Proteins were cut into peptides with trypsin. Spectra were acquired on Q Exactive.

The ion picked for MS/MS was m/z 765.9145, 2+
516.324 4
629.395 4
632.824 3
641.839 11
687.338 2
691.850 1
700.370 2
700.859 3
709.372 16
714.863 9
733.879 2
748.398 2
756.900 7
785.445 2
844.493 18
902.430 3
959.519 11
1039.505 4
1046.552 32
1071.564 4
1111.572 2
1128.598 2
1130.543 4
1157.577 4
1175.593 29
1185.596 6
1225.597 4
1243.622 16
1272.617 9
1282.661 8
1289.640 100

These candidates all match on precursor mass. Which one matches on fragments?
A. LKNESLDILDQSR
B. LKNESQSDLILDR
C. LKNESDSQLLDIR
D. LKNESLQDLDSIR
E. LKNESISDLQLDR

LKNESDSQLLDIR, option C. Matched b and y ions by option: 5 for A, 10 for B, 12 for C, 6 for D and 6 for E.

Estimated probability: 99%
Assignments:
mz,ion
516.324,y4
629.395,y5
687.338,b6
700.370,y12-H2O(2+)
700.859,y12-NH3(2+)
709.372,y12(2+)
756.900,p-H2O(2+)
844.493,y7
902.430,b8
959.519,y8
1046.552,y9
1111.572,b10-NH3
1128.598,b10
1157.577,y10-H2O
1175.593,y10
1225.597,b11-H2O
1243.622,b11
1272.617,y11-NH3
1289.640,y11